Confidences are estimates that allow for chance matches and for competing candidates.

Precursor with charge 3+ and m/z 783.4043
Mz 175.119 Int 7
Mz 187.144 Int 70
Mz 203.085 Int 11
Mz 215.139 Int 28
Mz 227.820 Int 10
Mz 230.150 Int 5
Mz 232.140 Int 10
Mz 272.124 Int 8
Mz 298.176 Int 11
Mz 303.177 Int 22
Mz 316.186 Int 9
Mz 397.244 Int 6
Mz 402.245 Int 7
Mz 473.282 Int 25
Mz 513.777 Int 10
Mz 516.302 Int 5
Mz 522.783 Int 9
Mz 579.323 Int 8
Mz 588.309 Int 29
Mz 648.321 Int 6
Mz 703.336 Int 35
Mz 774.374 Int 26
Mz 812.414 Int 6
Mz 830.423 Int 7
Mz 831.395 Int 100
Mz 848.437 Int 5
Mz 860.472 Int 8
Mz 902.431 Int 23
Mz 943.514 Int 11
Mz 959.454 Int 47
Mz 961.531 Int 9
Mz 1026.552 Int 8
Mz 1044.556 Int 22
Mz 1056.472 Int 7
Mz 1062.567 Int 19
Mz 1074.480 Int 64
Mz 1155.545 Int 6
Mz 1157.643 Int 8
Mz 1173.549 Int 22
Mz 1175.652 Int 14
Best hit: TITVTKDTTTIVDGAGADDAVAGR - 99%
Modifications: none
Monoisotopic mass: 2347.1867 Da
Error: +1.9 ppm
Share of listed intensity explained: 90%
Bonds covered: 18 of 23
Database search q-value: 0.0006
Observed mass: 2347.191 Da
Peak labels: y1 at 175.12, y2 at 232.14, y3 at 303.18, y4 at 402.25, y5 at 473.28, y6 at 588.31, y7 at 703.34, y8 at 774.37, y9 at 831.40, y10 at 902.43, y11 at 959.45, y12 at 1074.48, y13 at 1173.55, b2 at 215.14, b3 at 316.19, b5 at 516.30, b8 at 860.47, b10 at 1062.57, b11 at 1175.65, y12-H2O at 1056.47, y13-H2O at 1155.55, b3-H2O at 298.18, b4-H2O at 397.24, b9-H2O at 943.51, b10-H2O at 1044.56, b10-H2O++ at 522.78, b11-H2O at 1157.64, b11-H2O++ at 579.32, a2 at 187.14, internal TK at 230.15, internal VDG at 272.12

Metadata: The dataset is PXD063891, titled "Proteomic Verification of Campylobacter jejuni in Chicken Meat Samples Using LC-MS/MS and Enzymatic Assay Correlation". Colonies lysed in urea or SDS loading buffer with heat, short SDS-PAGE stacking into one band, in-gel trypsin digestion, desalting; nanoLC C18 20-min gradient, Orbitrap Exploris 240 positive mode DDA. Proteolysis was carried out with trypsin. The data come from Orbitrap Exploris 240.